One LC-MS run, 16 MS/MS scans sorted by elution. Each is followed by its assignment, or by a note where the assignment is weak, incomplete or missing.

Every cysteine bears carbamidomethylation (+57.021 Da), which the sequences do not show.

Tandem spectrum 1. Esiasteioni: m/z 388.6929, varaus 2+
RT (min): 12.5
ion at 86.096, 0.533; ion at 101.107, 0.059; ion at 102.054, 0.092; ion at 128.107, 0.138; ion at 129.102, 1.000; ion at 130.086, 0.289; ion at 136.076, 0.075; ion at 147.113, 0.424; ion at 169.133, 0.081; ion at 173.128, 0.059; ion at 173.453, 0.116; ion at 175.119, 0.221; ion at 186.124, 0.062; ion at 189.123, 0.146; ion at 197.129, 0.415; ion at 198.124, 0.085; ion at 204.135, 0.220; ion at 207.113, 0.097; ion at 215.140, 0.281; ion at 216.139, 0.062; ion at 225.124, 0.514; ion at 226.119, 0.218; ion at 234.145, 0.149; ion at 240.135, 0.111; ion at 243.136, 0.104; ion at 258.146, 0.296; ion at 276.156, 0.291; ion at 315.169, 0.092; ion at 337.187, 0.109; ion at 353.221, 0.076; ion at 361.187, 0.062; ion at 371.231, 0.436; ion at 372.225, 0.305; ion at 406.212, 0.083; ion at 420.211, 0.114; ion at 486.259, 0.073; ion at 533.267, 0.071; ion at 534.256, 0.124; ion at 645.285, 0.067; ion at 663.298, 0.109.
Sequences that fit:
  IENSEGK (high, 90%)
Backbone bonds with an ion: 5 of 6 | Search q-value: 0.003 | From protein: Cyclically-permuted mutarotase family protein (HMPREF0397_0509, D5RBC4)
What each peak is: {"immonium L/I": 86.096, "immonium K": 101.107, "immonium E": 102.054, "y1-H2O": 129.102, "y1-NH3": 130.086, "y1": 147.113, "y2-H2O": 186.124, "y2": 204.135, "a2": 215.140, "b2-H2O": 225.124, "b2": 243.136, "y3-H2O": 315.169, "y4": 420.211, "y5": 534.256, "y6-H2O": 645.285, "y6": 663.298}

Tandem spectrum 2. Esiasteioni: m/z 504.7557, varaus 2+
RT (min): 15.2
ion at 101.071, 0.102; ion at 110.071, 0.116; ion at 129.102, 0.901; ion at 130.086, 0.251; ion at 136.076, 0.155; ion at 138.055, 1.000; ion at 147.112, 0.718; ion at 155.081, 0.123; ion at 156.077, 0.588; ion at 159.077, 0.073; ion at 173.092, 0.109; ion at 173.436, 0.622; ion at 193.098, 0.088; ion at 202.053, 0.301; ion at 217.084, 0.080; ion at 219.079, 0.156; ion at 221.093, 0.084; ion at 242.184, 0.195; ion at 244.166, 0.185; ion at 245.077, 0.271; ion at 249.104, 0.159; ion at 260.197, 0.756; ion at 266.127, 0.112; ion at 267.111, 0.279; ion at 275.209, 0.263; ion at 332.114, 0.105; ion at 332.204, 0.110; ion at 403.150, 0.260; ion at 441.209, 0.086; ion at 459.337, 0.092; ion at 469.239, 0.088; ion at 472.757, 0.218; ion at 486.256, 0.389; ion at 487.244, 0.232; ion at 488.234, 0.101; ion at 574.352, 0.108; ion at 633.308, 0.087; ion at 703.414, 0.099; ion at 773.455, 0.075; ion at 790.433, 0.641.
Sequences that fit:
  AM[Oxidation]SEDALKK (high, 95%)
Backbone bonds with an ion: 6 of 8 | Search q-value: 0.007 | From protein: Cobalt-precorrin-5B C(1)-methyltransferase (cbiD, Q8REW8)
What each peak is: {"y1-H2O": 129.102, "y1-NH3": 130.086, "y1": 147.112, "b2-CH4SO": 155.081, "b2": 219.079, "y2": 275.209, "internal SEDA": 403.150, "y4": 459.337, "y8²⁺": 469.239, "p-CH4SO²⁺": 472.757, "y5": 574.352, "y7": 790.433}

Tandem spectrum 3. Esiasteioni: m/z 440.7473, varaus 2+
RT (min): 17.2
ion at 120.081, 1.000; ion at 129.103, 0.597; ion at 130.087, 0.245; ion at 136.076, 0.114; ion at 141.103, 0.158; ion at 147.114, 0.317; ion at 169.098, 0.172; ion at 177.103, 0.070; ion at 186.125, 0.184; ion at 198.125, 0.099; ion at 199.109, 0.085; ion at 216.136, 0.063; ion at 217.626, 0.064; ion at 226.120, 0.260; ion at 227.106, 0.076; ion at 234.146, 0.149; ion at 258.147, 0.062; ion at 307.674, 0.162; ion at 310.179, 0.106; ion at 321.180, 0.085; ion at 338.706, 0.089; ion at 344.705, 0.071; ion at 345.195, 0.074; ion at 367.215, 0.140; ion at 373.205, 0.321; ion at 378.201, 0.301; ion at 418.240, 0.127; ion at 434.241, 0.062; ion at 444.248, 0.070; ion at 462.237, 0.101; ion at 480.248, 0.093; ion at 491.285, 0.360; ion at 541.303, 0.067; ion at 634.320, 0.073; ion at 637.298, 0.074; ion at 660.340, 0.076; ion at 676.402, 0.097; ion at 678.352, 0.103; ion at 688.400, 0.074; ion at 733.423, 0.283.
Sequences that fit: no confident match

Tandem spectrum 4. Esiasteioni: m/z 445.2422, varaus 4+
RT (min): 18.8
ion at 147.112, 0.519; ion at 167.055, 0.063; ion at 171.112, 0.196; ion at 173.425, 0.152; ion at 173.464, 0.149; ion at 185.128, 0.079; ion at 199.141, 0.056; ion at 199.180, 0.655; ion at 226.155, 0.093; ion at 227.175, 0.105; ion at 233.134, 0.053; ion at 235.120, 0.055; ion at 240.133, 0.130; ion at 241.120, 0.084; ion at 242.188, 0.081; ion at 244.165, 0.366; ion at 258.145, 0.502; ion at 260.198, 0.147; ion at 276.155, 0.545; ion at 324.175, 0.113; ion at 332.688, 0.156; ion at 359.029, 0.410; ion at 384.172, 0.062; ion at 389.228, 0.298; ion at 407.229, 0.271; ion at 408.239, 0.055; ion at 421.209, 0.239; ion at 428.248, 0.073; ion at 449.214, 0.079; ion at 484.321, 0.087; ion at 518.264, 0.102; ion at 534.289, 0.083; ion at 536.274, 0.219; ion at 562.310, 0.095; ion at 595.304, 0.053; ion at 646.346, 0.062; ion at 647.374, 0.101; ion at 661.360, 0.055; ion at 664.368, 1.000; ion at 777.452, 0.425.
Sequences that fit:
  LVEEECKLLKLM[Oxidation]EK (high, 90%)
Backbone bonds with an ion: 5 of 13 | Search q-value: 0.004 | From protein: UDP-glucose 4-epimerase (CJ209_08305, A0A2N6THB5)
What each peak is: {"y1": 147.112, "internal LL-CO": 199.180, "internal LL": 227.175, "y2-H2O": 258.145, "y2": 276.155, "y5-NH3²⁺": 324.175, "y5²⁺": 332.688, "y6²⁺": 389.228, "y4-H2O": 518.264, "y4": 536.274, "y5": 664.368, "y6": 777.452}

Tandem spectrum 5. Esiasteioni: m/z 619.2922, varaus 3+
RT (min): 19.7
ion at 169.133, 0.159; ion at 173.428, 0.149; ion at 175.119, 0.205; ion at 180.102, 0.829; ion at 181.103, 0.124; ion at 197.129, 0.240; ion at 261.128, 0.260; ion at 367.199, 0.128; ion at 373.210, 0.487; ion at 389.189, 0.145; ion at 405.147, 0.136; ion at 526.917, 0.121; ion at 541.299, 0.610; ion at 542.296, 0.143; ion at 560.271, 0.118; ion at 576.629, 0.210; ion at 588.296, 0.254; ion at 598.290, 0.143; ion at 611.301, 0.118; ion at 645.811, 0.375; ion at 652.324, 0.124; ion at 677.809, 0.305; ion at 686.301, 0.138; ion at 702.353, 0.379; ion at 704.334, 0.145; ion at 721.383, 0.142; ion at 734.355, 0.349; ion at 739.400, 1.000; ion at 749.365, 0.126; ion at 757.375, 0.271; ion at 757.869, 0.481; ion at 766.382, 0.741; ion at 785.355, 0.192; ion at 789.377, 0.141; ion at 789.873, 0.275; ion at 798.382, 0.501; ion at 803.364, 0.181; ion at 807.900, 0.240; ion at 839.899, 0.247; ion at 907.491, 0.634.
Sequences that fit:
  LM[Oxidation]QIDEYKDRM[Oxidation]PER (high, 90%)
Backbone bonds with an ion: 4 of 13 | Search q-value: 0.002 | From protein: Fe(3+) ions import ATP-binding protein FbpC (fbpC, Q8RGC8)
What each peak is: {"y1": 175.119, "b2-CH4SO": 197.129, "b2": 261.128, "b3": 389.189, "b10-H2O²⁺": 645.811, "y10²⁺": 677.809, "y11-CH4SO²⁺": 702.353, "y11²⁺": 734.355, "y12-CH4SO²⁺": 766.382, "y12-H2O²⁺": 789.377, "y12-NH3²⁺": 789.873, "y12²⁺": 798.382}

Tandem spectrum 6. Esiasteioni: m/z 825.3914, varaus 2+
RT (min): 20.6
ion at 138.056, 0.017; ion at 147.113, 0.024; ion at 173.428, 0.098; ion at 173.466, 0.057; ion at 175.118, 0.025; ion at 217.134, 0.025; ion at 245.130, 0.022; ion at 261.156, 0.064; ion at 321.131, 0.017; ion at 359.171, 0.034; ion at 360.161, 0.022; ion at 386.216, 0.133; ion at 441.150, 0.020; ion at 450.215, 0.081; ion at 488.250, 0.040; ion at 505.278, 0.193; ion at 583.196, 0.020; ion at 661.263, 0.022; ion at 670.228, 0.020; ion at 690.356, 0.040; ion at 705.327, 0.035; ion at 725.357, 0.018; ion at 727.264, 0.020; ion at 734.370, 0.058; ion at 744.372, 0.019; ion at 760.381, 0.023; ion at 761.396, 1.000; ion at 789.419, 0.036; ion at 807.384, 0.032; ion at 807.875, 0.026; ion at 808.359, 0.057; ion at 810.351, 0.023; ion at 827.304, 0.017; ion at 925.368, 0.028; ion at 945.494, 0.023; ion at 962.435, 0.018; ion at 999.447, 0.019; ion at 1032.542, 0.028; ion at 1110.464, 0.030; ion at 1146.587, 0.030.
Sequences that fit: no confident match

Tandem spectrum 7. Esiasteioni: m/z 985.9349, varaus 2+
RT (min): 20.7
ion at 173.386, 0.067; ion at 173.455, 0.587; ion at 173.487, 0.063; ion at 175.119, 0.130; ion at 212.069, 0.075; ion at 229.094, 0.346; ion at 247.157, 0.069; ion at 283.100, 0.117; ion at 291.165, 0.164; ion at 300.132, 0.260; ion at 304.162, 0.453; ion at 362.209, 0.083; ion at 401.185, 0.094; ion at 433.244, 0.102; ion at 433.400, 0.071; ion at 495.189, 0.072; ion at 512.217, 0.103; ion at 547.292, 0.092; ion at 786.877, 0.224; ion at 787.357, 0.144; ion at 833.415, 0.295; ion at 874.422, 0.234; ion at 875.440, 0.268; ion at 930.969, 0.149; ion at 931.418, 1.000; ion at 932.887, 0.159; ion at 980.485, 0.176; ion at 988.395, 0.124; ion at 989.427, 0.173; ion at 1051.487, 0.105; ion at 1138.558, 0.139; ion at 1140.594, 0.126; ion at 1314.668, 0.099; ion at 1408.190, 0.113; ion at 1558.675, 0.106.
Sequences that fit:
  NNATEESSSAFGTQNAASGK (very high, 99%)
Backbone bonds with an ion: 10 of 19 | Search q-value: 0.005 | From protein: Hep/Hag repeat protein (HMPREF0397_2100, D5RFW5)
What each peak is: {"b2-NH3": 212.069, "b2": 229.094, "y3": 291.165, "b3": 300.132, "y4": 362.209, "b4": 401.185, "y5": 433.244, "b5-H2O": 512.217, "y6": 547.292, "y9": 833.415, "y10": 980.485, "y12": 1138.558}

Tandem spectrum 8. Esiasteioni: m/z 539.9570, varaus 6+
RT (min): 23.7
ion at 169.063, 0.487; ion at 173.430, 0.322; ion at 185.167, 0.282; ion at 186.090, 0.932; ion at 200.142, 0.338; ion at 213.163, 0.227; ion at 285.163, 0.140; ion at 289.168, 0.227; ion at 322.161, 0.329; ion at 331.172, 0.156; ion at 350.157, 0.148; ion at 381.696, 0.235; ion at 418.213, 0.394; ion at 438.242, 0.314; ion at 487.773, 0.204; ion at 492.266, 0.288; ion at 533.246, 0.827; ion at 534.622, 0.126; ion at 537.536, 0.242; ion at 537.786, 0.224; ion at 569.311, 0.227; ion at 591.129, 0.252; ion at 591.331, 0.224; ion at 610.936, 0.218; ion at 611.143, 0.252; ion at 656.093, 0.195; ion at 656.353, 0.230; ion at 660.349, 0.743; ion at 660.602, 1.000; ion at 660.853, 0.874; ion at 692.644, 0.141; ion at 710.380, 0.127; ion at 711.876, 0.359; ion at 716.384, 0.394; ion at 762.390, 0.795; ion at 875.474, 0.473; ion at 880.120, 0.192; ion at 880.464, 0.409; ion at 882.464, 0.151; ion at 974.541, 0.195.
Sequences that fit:
  GQVLAKPGSIHPHTNFKGEVYVLTKDEGGR (high, 90%)
Backbone bonds with an ion: 11 of 29 | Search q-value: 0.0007 | From protein: Elongation factor Tu (tuf, Q8R603)
What each peak is: {"b2-NH3": 169.063, "b2": 186.090, "b3": 285.163, "y3": 289.168, "y6²⁺": 331.172, "y7²⁺": 381.696, "y4": 418.213, "y8²⁺": 438.242, "y9²⁺": 487.773, "internal PGSIH": 492.266, "y10²⁺": 569.311, "y13²⁺": 711.876, "y19³⁺": 716.384, "y7": 762.390, "y8": 875.474, "y9": 974.541}

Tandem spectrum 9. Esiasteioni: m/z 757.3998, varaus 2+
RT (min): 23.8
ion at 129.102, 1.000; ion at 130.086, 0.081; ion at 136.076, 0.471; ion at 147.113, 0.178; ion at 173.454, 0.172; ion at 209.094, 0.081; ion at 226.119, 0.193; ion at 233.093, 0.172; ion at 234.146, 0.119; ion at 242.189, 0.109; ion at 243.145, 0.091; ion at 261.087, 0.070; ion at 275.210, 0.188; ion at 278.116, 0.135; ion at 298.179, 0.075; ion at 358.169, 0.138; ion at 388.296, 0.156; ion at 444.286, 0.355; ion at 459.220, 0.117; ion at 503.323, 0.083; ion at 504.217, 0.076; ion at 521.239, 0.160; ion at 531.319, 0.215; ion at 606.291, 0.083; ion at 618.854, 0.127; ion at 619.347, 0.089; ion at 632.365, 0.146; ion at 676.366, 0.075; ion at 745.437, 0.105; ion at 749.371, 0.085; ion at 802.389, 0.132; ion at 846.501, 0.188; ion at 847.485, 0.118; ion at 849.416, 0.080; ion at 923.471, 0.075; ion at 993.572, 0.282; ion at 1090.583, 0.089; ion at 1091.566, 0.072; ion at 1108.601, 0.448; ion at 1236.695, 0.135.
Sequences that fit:
  YNKDFTIEDLKK (very high, 99%)
Backbone bonds with an ion: 9 of 11 | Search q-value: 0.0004 | From protein: Serine/threonine protein kinase (HMPREF0397_2114, D5RFX9)
What each peak is: {"y1-H2O": 129.102, "y1-NH3": 130.086, "immonium Y": 136.076, "y1": 147.113, "internal LK": 242.189, "b2-NH3": 261.087, "y2": 275.210, "b2": 278.116, "y3": 388.296, "y4": 503.323, "b4-NH3": 504.217, "b4": 521.239, "y10²⁺": 618.854, "y5": 632.365, "y7": 846.501, "y8": 993.572, "y9-H2O": 1090.583, "y9-NH3": 1091.566, "y9": 1108.601, "y10": 1236.695}

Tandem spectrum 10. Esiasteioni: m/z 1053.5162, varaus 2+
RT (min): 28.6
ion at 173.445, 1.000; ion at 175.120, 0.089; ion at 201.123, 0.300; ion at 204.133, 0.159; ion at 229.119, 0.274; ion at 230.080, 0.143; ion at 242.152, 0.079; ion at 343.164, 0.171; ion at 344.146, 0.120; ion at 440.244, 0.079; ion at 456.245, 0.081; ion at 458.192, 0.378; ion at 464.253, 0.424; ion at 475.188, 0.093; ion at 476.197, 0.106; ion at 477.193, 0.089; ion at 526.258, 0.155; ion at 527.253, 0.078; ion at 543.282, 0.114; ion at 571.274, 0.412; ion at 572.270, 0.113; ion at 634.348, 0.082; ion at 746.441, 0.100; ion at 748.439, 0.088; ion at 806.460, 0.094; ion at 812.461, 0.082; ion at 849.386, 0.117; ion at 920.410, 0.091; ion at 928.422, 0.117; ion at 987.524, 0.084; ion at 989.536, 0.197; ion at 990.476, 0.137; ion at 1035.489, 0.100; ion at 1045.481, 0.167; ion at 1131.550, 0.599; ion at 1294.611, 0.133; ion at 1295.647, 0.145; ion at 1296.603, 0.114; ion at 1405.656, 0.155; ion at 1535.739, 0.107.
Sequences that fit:
  DIDNIIQYPNACKDELGK (high, 90%)
Backbone bonds with an ion: 7 of 17 | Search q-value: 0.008 | From protein: Inosine-5'-monophosphate dehydrogenase (guaB, D5RBF8)
What each peak is: {"a2": 201.123, "y2": 204.133, "b2": 229.119, "internal IDN": 343.164, "b3": 344.146, "internal IDNI": 456.245, "b4": 458.192, "y5-H2O": 543.282, "b5": 571.274, "y10": 1131.550, "y11": 1294.611, "y12-NH3": 1405.656, "y13": 1535.739}

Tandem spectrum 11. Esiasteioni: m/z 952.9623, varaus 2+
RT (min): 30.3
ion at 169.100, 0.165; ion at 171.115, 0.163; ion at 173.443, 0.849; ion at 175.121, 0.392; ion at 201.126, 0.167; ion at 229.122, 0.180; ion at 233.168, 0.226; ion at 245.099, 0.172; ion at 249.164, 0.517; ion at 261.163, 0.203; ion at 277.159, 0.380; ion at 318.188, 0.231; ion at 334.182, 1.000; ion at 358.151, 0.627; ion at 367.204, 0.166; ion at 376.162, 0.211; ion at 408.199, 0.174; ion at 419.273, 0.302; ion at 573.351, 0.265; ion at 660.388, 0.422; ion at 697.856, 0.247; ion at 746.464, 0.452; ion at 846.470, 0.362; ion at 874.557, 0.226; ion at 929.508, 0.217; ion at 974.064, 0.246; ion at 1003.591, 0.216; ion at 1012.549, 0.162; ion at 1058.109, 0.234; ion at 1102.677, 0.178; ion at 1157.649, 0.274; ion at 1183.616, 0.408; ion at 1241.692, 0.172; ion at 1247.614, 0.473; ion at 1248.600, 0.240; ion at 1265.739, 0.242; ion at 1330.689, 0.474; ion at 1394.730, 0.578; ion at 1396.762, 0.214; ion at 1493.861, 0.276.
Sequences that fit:
  YLGIFGNM[Oxidation]M[Oxidation]WSGGGVKR (high, 90%)
Backbone bonds with an ion: 6 of 16 | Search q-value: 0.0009 | From protein: Metallo-beta-lactamase domain protein (fprA, D5RFV7)
What each peak is: {"y1": 175.121, "a2": 249.164, "b2": 277.159, "internal GIF": 318.188, "b3": 334.182, "y6": 573.351, "y7": 660.388, "y8": 846.470, "y9-CH4SO": 929.508, "y12-CH4SO": 1247.614}

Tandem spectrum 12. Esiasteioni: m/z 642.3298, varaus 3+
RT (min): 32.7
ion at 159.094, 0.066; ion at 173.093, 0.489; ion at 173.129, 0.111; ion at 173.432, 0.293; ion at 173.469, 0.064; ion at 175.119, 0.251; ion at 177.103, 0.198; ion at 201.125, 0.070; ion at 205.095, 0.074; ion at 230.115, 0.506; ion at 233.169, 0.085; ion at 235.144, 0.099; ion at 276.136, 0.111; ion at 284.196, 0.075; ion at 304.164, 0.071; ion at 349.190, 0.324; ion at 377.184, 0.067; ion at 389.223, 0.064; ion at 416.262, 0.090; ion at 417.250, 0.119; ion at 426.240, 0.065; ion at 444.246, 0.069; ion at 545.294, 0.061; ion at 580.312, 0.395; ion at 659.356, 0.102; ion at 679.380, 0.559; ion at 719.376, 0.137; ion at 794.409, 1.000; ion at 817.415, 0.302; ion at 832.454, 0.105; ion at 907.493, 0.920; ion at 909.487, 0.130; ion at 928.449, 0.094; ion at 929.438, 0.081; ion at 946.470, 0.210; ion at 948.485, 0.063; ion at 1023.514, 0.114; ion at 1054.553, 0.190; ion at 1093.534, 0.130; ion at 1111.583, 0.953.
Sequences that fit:
  DSKIFQIFEGTNEIQR (very high, 99%)
Backbone bonds with an ion: 9 of 15 | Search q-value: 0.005 | From protein: Acyl-CoA dehydrogenase, C-terminal domain protein (acdA, D5REL3)
What each peak is: {"y1": 175.119, "y3": 416.262, "b4-H2O": 426.240, "b4": 444.246, "y4": 545.294, "y5": 659.356, "b6": 719.376, "y7": 817.415, "b7": 832.454, "y8-H2O": 928.449, "y8-NH3": 929.438, "y8": 946.470, "y9": 1093.534}
Probable co-eluting peptide: TAGFLDVYIER [z=2] - b2 173.093, b3 230.115, y2 304.164, b4 377.184, y4 580.312, y5 679.380, y6 794.409, y7 907.493, y8 1054.553, y9 1111.583

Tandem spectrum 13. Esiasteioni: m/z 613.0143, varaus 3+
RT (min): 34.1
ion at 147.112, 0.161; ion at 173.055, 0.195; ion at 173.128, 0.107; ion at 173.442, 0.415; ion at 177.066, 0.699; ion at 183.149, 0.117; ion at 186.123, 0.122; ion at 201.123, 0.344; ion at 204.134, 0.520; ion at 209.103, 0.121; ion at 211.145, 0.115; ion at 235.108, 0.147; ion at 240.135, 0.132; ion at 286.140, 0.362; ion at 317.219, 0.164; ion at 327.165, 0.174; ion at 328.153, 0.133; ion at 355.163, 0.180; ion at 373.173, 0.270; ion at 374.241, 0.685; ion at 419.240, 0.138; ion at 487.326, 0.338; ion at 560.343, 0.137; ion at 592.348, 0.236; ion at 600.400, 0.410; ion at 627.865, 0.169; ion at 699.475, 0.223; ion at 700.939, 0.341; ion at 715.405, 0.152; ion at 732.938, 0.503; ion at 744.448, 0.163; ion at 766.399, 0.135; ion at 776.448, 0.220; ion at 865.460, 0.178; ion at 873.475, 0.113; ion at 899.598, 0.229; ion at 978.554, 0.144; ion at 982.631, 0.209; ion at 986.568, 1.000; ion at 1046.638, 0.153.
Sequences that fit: unknown

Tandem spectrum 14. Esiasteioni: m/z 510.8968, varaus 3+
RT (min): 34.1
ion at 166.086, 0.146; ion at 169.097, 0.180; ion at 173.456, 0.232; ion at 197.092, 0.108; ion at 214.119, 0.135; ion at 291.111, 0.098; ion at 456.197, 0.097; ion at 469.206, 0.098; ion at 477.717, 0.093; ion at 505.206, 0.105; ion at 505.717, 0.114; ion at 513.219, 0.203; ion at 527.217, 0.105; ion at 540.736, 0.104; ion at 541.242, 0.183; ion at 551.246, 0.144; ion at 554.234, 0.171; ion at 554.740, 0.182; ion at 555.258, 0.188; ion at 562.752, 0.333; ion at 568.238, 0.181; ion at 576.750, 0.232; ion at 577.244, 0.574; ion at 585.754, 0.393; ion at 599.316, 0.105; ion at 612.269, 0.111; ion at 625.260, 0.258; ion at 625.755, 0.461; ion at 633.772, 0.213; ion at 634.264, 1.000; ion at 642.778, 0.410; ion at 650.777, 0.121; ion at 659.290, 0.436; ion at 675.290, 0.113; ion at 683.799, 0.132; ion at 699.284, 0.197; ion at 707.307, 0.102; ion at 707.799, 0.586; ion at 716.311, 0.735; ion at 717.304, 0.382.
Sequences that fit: no reliable match

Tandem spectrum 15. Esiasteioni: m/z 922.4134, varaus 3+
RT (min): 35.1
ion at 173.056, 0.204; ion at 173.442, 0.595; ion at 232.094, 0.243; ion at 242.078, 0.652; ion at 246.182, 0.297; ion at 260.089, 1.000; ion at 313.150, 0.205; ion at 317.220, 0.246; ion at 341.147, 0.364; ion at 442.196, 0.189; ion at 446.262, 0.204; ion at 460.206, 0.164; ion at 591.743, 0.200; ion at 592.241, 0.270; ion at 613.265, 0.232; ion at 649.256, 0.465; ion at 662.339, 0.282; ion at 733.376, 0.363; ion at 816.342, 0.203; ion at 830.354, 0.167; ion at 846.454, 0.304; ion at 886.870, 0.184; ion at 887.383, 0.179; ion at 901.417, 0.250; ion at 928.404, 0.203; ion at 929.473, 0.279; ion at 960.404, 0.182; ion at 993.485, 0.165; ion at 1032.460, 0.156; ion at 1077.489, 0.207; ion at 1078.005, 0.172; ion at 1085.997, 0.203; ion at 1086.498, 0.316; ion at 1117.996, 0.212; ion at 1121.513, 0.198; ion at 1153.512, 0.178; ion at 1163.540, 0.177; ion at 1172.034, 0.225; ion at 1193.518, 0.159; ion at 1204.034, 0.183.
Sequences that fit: no confident match

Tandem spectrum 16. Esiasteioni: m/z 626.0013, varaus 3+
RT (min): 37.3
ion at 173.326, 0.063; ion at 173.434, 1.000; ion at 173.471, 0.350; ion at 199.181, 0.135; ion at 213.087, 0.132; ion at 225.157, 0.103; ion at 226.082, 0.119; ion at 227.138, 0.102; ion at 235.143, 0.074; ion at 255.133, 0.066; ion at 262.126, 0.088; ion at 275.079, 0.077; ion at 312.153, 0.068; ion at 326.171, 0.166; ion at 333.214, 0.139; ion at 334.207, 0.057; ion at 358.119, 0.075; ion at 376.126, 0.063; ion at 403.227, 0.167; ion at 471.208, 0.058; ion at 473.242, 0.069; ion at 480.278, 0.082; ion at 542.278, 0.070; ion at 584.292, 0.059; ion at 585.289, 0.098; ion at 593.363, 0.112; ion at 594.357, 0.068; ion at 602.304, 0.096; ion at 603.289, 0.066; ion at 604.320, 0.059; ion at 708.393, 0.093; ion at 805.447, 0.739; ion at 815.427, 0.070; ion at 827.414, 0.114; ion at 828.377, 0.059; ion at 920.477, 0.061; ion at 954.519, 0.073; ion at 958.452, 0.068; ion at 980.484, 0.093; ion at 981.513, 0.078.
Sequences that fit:
  LLCNTIENLPDLFSVK (high, 90%)
Backbone bonds with an ion: 7 of 15 | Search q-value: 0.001 | From protein: arsenite-transporting ATPase (HMPREF0397_1651, D5REL6)
What each peak is: {"a2": 199.181, "internal LPD": 326.171, "y3": 333.214, "internal CNT-H2O": 358.119, "internal CNT": 376.126, "y7²⁺": 403.227, "internal PDLF": 473.242, "y4": 480.278, "b5-H2O": 584.292, "y5": 593.363, "b5": 602.304, "y6": 708.393, "y7": 805.447, "b8": 958.452}

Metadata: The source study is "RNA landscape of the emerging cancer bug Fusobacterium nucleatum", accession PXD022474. The analysed material came from Fusobacterium nucleatum subsp. nucleatum ATCC 23726. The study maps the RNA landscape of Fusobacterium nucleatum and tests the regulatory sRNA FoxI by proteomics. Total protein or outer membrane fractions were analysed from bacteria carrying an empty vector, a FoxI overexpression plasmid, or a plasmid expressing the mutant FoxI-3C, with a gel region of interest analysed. The digestion used trypsin. Acquisition details: instrument Orbitrap Fusion, fragmentation HCD.